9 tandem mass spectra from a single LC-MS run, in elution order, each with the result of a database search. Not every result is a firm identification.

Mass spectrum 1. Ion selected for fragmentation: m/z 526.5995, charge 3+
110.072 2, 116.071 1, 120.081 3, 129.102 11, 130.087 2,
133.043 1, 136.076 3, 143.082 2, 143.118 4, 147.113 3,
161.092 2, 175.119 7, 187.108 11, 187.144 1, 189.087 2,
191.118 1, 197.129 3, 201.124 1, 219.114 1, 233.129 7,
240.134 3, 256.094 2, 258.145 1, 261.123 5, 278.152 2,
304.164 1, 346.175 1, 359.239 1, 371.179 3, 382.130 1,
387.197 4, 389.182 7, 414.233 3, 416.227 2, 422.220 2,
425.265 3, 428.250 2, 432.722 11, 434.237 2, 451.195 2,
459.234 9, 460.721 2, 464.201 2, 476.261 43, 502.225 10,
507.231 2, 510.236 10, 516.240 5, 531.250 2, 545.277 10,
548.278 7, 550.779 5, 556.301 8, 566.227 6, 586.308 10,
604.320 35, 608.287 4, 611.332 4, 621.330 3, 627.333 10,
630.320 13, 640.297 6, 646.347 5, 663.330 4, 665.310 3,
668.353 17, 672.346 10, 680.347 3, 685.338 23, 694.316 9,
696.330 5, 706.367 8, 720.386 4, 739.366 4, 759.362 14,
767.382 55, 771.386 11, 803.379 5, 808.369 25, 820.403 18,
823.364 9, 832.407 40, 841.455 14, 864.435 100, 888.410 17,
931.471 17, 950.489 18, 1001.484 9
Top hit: GLKDVLEEKDM[Oxidation]ER
Conf.: 90%
Modifications: oxidation on M11
Calculated monoisotopic mass: 1576.7767 Da
Bonds covered: 8 of 12
Source protein: Heat shock protein 90 (PPAR00522_LOCUS21961, A0A7S0YTP6)
Precursor neutral mass: 1576.777 Da
Fragment annotation: {"143.118": "a2", "175.119": "y1", "304.164": "y2", "387.197": "y3-CH4SO", "414.233": "b4", "451.195": "y3", "502.225": "y4-CH4SO", "566.227": "y4", "630.320": "y5-CH4SO", "640.297": "y10²⁺", "694.316": "y5", "759.362": "y6-CH4SO", "823.364": "y6", "888.410": "y7-CH4SO", "1001.484": "y8-CH4SO"}

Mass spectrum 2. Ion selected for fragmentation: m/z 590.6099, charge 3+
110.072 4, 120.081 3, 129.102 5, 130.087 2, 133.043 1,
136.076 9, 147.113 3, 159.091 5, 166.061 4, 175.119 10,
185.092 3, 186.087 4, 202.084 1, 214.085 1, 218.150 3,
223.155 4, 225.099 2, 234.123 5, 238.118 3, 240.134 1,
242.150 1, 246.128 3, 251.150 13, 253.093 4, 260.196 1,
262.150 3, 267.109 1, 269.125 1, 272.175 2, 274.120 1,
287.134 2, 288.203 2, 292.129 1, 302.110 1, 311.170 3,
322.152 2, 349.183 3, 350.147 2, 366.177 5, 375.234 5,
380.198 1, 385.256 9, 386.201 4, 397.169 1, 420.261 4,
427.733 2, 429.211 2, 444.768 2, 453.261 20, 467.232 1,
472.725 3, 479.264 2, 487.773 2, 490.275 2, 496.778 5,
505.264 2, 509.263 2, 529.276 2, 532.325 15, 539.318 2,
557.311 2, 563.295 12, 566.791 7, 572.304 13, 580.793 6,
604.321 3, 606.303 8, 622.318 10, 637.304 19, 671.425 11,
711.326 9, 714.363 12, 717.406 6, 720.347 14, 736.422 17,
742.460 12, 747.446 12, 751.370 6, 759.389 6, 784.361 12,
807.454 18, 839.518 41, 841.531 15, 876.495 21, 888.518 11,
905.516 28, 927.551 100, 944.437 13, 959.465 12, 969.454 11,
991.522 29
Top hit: EAYYWLSHNTATDAK
Conf.: 90%
Modifications: none
Calculated monoisotopic mass: 1768.8057 Da
Bonds covered: 9 of 14
Source protein: STT3/PglB/AglB core domain-containing protein (PPAR00522_LOCUS9186, A0A7S0YF07)
Precursor neutral mass: 1768.808 Da
Fragment annotation: {"110.072": "imm H", "129.102": "y1-H2O", "130.087": "y1-NH3", "136.076": "imm Y", "147.113": "y1", "159.091": "imm W", "218.150": "y2", "429.211": "y8²⁺", "472.725": "y9²⁺", "505.264": "y5", "529.276": "y10²⁺", "606.303": "y6", "622.318": "y11²⁺", "720.347": "y7", "944.437": "y9"}

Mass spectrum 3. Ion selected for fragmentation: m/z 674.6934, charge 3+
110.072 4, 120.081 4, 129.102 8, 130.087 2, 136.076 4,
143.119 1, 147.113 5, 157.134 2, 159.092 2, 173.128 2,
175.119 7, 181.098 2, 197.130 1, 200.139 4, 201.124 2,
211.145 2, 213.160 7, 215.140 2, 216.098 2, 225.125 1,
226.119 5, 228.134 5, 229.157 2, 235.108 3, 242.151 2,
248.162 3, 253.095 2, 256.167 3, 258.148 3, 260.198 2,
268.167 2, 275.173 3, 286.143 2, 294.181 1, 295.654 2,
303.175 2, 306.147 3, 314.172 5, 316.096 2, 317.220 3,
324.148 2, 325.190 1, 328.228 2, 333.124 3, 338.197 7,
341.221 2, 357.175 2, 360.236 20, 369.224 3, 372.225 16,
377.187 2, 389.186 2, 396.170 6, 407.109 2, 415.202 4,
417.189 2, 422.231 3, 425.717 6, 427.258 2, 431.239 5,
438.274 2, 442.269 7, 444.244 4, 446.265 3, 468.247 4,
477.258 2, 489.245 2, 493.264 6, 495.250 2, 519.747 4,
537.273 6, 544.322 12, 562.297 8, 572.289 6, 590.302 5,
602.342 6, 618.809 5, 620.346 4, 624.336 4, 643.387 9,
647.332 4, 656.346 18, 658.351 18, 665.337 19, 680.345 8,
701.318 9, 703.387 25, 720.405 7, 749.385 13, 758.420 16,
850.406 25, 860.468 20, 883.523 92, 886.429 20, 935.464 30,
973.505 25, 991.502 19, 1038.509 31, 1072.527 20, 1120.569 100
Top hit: KSVQM[Oxidation]IM[Oxidation]TSTPIGAVEGLK
Conf.: 99%
Modifications: oxidation on M5 and oxidation on M7
Calculated monoisotopic mass: 2021.0537 Da
Bonds covered: 10 of 18
Source protein: 3-hydroxyacyl-CoA dehydrogenase (PPAR00522_LOCUS4198, A0A7S0UTE4)
Precursor neutral mass: 2021.058 Da
Fragment annotation: {"129.102": "y1-H2O", "130.087": "y1-NH3", "147.113": "y1", "228.134": "int GAV", "242.151": "int IGA", "260.198": "y2", "268.167": "int PIG", "286.143": "int STP", "295.654": "b5²⁺", "317.220": "y3", "341.221": "int IGAV", "389.186": "int QM[Oxidation]I", "425.717": "b7²⁺", "438.274": "int PIGAV", "442.269": "y9²⁺", "446.265": "y4", "519.747": "b9²⁺", "572.289": "b5-H2O", "590.302": "b5", "618.809": "b11²⁺", "703.387": "b6", "850.406": "b7", "883.523": "y9", "1038.509": "b9"}

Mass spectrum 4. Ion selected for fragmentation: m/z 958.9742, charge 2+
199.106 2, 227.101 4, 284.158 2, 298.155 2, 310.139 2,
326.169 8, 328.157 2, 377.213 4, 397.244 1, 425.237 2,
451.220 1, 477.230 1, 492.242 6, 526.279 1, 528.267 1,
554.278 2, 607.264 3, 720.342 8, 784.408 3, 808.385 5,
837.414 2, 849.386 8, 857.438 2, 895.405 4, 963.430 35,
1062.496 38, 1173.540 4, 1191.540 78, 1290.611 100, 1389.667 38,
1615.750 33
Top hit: ISTPEVVEVNELDDTTR
Conf.: 99%
Modifications: none
Calculated monoisotopic mass: 1915.9375 Da
Bonds covered: 11 of 16
Source protein: Deoxyuridine 5'-triphosphate nucleotidohydrolase (PPAR00522_LOCUS9159, A0A7S0V2X7)
Precursor neutral mass: 1915.934 Da
Fragment annotation: {"199.106": "int TP", "227.101": "int PE", "284.158": "b3-H2O", "326.169": "int PEV", "377.213": "y3", "425.237": "int PEVV", "492.242": "y4", "528.267": "b5", "554.278": "int PEVVE", "607.264": "y5", "720.342": "y6", "808.385": "y14²⁺", "837.414": "b8-H2O", "849.386": "y7", "963.430": "y8", "1062.496": "y9", "1173.540": "y10-H2O", "1191.540": "y10", "1290.611": "y11", "1389.667": "y12", "1615.750": "y14"}

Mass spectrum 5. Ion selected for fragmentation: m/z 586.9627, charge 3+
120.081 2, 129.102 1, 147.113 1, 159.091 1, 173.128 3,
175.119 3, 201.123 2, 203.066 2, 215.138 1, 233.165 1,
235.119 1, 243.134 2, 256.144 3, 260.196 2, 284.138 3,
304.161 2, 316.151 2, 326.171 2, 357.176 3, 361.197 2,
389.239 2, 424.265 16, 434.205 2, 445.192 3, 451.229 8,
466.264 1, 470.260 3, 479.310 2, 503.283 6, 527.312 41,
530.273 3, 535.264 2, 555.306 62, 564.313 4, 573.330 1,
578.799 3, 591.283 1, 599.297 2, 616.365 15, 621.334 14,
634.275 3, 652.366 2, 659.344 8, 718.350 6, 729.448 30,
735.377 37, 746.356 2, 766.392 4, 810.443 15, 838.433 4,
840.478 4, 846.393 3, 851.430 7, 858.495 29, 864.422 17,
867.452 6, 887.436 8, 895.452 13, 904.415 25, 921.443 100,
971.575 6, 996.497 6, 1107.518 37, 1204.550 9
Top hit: RLPGMPWGENGLFER
Conf.: 99%
Modifications: none
Calculated monoisotopic mass: 1757.8672 Da
Bonds covered: 11 of 14
Source protein: Uncharacterized protein (PPAR00522_LOCUS7247, A0A7S0YDU0)
Precursor neutral mass: 1757.866 Da
Fragment annotation: {"120.081": "imm F", "159.091": "imm W", "175.119": "y1", "256.144": "int PW-CO", "284.138": "int PW", "304.161": "y2", "424.265": "b4", "434.205": "y3-NH3", "451.229": "y3", "527.312": "a5", "555.306": "b5", "564.313": "y4", "621.334": "y5", "718.350": "y6-NH3", "735.377": "y6", "810.443": "a7", "838.433": "b7", "864.422": "y7", "895.452": "b8", "904.415": "y8-NH3", "921.443": "y8", "1107.518": "y9"}

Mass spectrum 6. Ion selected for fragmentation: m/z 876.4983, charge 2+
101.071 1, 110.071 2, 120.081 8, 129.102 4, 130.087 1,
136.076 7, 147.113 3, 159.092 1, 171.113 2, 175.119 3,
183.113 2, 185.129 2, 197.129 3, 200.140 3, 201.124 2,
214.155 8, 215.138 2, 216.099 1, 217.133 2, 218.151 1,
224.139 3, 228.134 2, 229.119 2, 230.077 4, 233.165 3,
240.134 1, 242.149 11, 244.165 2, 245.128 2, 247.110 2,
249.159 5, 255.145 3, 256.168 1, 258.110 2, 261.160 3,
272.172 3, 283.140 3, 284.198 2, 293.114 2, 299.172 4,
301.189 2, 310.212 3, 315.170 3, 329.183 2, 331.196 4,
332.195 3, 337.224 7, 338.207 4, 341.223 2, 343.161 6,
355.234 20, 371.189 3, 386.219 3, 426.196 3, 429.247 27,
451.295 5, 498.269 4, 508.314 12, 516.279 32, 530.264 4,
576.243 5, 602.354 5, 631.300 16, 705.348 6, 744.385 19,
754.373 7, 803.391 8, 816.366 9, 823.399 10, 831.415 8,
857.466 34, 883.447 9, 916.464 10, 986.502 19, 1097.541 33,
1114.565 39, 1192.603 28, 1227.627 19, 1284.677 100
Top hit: QLLLGIQELLDSPNAK
Conf.: 99%
Modifications: none
Calculated monoisotopic mass: 1750.9829 Da
Bonds covered: 13 of 15
Source protein: SUMO-conjugating enzyme UBC9 (PPAR00522_LOCUS6201, A0A7S0UUN9)
Precursor neutral mass: 1750.982 Da
Fragment annotation: {"101.071": "a1", "129.102": "y1-H2O", "130.087": "y1-NH3", "147.113": "y1", "171.113": "int LG", "200.140": "y2-H2O", "201.124": "y2-NH3", "214.155": "a2", "218.151": "y2", "224.139": "b2-H2O", "229.119": "int LD", "242.149": "b2", "258.110": "int QE", "283.140": "int PNA", "284.198": "int LLG", "299.172": "int GIQ", "315.170": "y3-NH3", "332.195": "y3", "337.224": "b3-H2O", "338.207": "b3-NH3", "355.234": "b3", "371.189": "int IQE", "429.247": "y4", "451.295": "b4-NH3", "498.269": "y5-H2O", "508.314": "b5-NH3", "516.279": "y5", "631.300": "y6", "744.385": "y7", "857.466": "y8", "986.502": "y9", "1097.541": "y10-NH3", "1114.565": "y10", "1284.677": "y12"}

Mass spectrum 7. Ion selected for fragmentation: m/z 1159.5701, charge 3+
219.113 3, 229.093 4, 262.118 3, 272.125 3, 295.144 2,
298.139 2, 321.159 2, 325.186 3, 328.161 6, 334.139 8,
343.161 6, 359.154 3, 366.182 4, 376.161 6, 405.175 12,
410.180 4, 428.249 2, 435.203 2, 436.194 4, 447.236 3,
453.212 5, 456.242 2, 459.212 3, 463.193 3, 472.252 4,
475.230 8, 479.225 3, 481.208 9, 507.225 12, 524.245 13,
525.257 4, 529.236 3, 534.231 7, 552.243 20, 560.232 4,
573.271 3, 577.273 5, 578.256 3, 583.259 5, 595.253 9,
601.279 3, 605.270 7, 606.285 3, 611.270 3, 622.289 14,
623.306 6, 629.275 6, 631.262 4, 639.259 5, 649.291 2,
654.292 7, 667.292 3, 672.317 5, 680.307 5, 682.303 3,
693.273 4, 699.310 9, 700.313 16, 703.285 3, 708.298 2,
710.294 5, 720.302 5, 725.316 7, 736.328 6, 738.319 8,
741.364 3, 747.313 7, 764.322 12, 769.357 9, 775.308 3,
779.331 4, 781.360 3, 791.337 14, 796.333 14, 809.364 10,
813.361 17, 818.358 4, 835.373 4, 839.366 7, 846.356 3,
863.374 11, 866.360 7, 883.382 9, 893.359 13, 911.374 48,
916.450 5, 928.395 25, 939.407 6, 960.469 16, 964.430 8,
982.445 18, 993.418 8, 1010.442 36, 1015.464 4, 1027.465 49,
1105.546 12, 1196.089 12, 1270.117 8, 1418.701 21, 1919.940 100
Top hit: AAEALADPAEFPNLFPGFAEALEAEKEAEVMAK
Conf.: 60%
Precursor neutral mass: 3475.688 Da
Fragment annotation: {"272.125": "b3", "343.161": "b4", "428.249": "a5", "456.242": "b5", "960.469": "y18²⁺", "1105.546": "y10", "1196.089": "y22²⁺", "1418.701": "y13", "1919.940": "y18"}

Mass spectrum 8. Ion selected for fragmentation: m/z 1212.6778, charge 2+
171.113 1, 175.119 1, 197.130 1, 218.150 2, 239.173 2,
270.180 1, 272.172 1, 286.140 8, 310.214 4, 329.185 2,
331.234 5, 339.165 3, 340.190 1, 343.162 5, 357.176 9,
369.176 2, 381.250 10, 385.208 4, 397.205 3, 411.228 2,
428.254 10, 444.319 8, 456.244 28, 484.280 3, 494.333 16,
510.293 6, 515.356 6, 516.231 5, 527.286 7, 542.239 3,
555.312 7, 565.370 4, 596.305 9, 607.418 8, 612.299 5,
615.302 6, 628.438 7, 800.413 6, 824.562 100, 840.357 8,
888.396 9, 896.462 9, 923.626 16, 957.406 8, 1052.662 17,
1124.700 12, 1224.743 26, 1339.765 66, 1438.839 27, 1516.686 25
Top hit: AVDGLVASSWVDTAEVPVLAILAK
Conf.: 99%
Modifications: none
Calculated monoisotopic mass: 2423.3312 Da
Bonds covered: 17 of 23
Source protein: Uncharacterized protein (PPAR00522_LOCUS17100, A0A7S0YMV7)
Precursor neutral mass: 2423.341 Da
Fragment annotation: {"171.113": "b2", "197.130": "int VP", "218.150": "y2", "270.180": "int GLV", "286.140": "b3", "310.214": "int PVL", "331.234": "y3", "343.162": "b4", "381.250": "int PVLA", "385.208": "int VDGL", "397.205": "int AEVP", "444.319": "y4", "456.244": "b5", "494.333": "int PVLAI", "515.356": "y5", "555.312": "b6", "607.418": "int PVLAIL", "628.438": "y6", "800.413": "b9", "824.562": "y8", "923.626": "y9", "1052.662": "y10", "1224.743": "y12", "1339.765": "y13", "1438.839": "y14"}

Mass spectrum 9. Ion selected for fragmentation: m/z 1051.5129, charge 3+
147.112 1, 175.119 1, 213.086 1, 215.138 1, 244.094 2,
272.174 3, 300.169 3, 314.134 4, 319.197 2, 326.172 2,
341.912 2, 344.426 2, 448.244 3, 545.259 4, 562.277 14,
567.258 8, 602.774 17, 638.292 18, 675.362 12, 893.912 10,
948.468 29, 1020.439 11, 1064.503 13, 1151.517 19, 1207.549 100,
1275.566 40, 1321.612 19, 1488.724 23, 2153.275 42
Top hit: WLAYC[Carbamidomethyl]NPDLAALITETLGSDSWINETAK
Conf.: 90%
Modifications: carbamidomethylation on C5
Calculated monoisotopic mass: 3151.5172 Da
Bonds covered: 10 of 27
Source protein: Alpha-1,4 glucan phosphorylase (PPAR00522_LOCUS10682, A0A7S0V133)
Precursor neutral mass: 3151.517 Da
Fragment annotation: {"147.112": "y1", "213.086": "int PD", "215.138": "int IT", "244.094": "int NE", "272.174": "a2", "300.169": "b2", "319.197": "y3", "448.244": "y4", "545.259": "y5-NH3", "562.277": "y5", "567.258": "y10-NH3²⁺", "675.362": "y6", "948.468": "y8", "1020.439": "b8", "1207.549": "y11", "1275.566": "b11"}

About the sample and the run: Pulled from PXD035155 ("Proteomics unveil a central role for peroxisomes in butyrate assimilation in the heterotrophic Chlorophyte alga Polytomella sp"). The analysed material came from Polytomella sp. SAG 198.80. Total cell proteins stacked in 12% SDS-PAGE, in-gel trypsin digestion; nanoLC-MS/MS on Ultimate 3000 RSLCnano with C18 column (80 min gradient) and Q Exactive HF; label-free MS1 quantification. Sample conditions: strain: SAG 198.80; material: cells; medium: HBP medium with butyrate (1 gC/L); time: exponential growth phase. Cleaved with trypsin. Run on Q Exactive HF.